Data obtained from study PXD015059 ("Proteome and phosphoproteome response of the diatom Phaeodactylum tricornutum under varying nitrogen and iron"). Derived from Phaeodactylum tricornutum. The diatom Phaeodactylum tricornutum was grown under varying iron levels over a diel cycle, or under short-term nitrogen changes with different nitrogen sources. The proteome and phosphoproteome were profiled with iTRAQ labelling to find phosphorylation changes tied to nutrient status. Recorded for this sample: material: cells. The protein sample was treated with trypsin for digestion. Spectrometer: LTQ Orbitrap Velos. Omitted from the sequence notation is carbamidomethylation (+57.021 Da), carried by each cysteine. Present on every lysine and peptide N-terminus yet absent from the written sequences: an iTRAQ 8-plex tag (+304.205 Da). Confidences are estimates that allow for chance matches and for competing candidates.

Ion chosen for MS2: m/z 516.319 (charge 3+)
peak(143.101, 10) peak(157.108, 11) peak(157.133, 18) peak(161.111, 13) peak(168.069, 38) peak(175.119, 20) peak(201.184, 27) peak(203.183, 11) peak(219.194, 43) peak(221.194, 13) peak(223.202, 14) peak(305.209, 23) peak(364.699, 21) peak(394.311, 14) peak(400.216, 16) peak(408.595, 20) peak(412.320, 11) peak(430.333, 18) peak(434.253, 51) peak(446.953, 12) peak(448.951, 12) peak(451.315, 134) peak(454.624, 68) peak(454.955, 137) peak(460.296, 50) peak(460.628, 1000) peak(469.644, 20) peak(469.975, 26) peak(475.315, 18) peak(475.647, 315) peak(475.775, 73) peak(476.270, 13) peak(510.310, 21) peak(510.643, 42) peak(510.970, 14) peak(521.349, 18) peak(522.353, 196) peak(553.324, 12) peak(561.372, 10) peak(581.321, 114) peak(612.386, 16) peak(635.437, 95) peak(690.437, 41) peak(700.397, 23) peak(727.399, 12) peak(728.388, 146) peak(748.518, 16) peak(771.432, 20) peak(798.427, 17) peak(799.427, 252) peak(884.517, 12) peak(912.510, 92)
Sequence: EFFAILAK
Est. probability: 99%
Mods: only the fixed ones
Share of listed intensity explained: 36%
Measured neutral mass: 1545.935 Da
Order not fixed by the main ion series: none
What each peak is: 305.209 is cleaved tag, 434.253 is b1, 451.315 is y1, 510.310 is prec-H2O³⁺, 510.643 is prec-NH3³⁺, 522.353 is y2, 553.324 is a2, 581.321 is b2, 635.437 is y3, 700.397 is a3, 728.388 is b3, 748.518 is y4, 771.432 is a4, 799.427 is b4, 884.517 is a5, 912.510 is b5